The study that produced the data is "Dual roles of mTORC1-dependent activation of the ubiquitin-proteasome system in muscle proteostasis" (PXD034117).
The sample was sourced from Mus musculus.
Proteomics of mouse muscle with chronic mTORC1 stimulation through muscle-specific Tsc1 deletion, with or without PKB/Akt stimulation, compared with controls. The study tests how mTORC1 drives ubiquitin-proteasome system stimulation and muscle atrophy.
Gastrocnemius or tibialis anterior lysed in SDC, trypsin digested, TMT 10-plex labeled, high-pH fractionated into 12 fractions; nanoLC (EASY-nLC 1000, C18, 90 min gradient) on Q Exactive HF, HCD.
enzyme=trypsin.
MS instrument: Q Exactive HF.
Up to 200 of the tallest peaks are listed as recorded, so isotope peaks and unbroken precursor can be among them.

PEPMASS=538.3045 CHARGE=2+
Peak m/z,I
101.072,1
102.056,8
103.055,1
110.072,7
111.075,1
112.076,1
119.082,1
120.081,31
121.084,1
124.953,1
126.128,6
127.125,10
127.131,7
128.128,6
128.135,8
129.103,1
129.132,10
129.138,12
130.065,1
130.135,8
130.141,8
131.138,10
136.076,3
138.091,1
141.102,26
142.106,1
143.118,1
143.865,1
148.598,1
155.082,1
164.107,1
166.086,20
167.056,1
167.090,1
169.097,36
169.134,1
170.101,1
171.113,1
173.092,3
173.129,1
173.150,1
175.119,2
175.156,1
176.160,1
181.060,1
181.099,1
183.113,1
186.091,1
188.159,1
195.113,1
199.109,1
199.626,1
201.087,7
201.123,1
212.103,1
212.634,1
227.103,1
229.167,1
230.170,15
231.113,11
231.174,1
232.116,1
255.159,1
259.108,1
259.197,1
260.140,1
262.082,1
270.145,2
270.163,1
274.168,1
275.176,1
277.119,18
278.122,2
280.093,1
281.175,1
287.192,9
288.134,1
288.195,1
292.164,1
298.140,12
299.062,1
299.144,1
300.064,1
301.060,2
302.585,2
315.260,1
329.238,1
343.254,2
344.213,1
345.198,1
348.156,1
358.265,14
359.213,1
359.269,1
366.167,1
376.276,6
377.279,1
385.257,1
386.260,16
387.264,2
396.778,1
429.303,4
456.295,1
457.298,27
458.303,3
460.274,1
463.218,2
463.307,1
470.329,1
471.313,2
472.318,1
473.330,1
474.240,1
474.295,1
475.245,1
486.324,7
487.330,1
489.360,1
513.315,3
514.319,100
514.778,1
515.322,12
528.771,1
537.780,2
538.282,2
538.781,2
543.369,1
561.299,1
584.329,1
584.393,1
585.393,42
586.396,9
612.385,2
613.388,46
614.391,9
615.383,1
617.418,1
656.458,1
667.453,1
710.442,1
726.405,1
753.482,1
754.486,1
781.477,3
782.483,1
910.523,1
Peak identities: 166.086: y1, 366.167: y3, 463.218: y4, 287.192: b1, 386.260: b2, 457.298: b3, 514.319: b4, 613.388: b5, 710.442: b6, 781.477: b7, 910.523: b8, 277.119: y2-H2O, 348.156: y3-H2O, 259.197: a1, 358.265: a2, 429.303: a3, 486.324: a4, 585.393: a5, 753.482: a7, 141.102: int. PA-CO, 143.118: int. VA-CO, 169.097: int. PA, 171.113: int. VA, 173.092: int. AE-CO, 201.087: int. AE, 298.140: int. PAE, 102.056: imm(E), 120.081: imm(F), 230.170: tag ion, 126.128: reporter, 127.125: reporter, 127.131: reporter, 128.128: reporter, 128.135: reporter, 129.132: reporter, 129.138: reporter, 130.135: reporter, 130.141: reporter, 131.138: reporter, 121.084: imm(F) isotope, 142.106: int. PA-CO isotope, 167.090: y1 isotope, 170.101: int. PA isotope, 231.174: tag ion isotope, 278.122: y2-H2O isotope, 288.195: b1 isotope, 299.144: int. PAE isotope, 359.269: a2 isotope, 387.264: b2 isotope, 458.303: b3 isotope, 487.330: a4 isotope, 515.322: b4 isotope, 586.396: a5 isotope, 614.391: b5 isotope, 754.486: a7 isotope, 782.483: b7 isotope
Proposed peptide: (tmt)-GVAGVPAEF
Match probability: 99%
Share of listed intensity explained: 87%
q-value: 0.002
Protein match: Filamin-C (Flnc, Q8VHX6)
Protein positions: 2328-2336
Precursor neutral mass: 1074.594 Da
Specificity: one end was not made by the enzyme
Order taken from the database: none